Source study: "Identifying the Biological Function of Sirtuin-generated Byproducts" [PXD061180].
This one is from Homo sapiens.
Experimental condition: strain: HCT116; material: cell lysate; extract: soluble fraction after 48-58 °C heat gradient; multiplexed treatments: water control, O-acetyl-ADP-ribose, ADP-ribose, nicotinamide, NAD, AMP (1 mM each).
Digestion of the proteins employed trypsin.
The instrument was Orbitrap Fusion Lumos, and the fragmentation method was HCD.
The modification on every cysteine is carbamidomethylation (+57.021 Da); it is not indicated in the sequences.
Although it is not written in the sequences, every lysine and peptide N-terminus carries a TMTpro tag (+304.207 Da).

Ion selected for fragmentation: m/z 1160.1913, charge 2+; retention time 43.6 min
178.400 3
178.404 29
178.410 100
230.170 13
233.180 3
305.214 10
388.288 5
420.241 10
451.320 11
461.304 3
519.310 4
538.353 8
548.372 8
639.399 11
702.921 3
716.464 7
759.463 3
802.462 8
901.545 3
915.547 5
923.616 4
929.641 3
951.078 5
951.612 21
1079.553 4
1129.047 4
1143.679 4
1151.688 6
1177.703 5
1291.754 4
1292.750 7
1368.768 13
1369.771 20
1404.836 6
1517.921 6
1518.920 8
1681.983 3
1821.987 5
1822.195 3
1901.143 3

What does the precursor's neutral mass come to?
2318.368 Da; that is (m/z − 1.00728) times 2.

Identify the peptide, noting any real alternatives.
DVKPENLLYTSK, probability 0.99

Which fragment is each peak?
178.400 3 unassigned
178.404 29 unassigned
178.410 100 unassigned
230.170 13 unassigned
233.180 3 unassigned
305.214 10 tag ion
388.288 5 unassigned
420.241 10 b1
451.320 11 y1
461.304 3 unassigned
519.310 4 b2
538.353 8 y2
548.372 8 unassigned
639.399 11 y3
702.921 3 b7^2+
716.464 7 unassigned
759.463 3 b8^2+
802.462 8 y4
901.545 3 unassigned
915.547 5 y5
923.616 4 a3
929.641 3 unassigned
951.078 5 unassigned
951.612 21 b3
1079.553 4 unassigned
1129.047 4 unassigned
1143.679 4 unassigned
1151.688 6 unassigned
1177.703 5 b5
1291.754 4 b6
1292.750 7 unassigned
1368.768 13 y9
1369.771 20 y9 isotope
1404.836 6 b7
1517.921 6 b8
1518.920 8 b8 isotope
1681.983 3 unassigned
1821.987 5 unassigned
1822.195 3 unassigned
1901.143 3 unassigned

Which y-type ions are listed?
y1, y2, y3, y4, y5 and y9.